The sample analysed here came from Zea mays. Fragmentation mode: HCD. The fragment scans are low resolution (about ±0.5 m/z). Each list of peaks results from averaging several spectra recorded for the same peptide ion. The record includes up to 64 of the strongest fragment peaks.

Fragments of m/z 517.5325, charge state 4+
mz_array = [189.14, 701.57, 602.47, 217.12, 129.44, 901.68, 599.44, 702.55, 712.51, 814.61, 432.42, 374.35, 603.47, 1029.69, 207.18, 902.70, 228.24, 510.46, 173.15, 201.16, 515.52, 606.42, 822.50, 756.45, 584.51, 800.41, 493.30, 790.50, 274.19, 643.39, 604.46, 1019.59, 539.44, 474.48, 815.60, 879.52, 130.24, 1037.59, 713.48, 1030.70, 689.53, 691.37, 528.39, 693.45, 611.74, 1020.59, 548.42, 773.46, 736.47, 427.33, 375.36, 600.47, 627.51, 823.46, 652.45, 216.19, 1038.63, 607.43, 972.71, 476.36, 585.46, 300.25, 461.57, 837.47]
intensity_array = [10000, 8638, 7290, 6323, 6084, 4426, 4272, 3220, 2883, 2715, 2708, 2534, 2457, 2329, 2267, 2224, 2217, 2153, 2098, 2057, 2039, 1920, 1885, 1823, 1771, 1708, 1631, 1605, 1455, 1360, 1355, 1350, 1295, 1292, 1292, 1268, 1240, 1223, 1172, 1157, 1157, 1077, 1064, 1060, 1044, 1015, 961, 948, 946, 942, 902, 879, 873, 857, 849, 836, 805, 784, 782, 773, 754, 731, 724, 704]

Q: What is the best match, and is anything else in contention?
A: SELGHQGLSEGASLVEVVKK, very strong

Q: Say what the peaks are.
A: 374.35 is y3; 602.47 is y5; 701.57 is y6; 814.61 is y7; 901.68 is y8; 972.71 is y9; 1029.69 is y10; 217.12 is b2; 652.45 is b6; 822.50 is b8; 548.42 is b11++; 627.51 is b13++; 691.37 is b7-H2O; 539.44 is b11-H2O++; 189.14 is a2; 515.52 is y10++ or y15+++; 375.36 is y3 M+1; 603.47 is y5 M+1; 702.55 is y6 M+1; 815.60 is y7 M+1; 823.46 is b8 M+1; 902.70 is y8 M+1; 1030.70 is y10 M+1

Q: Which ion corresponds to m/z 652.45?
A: Identity of m/z 652.45: b6 - the first 6 residues (SELGHQ), charge 1+.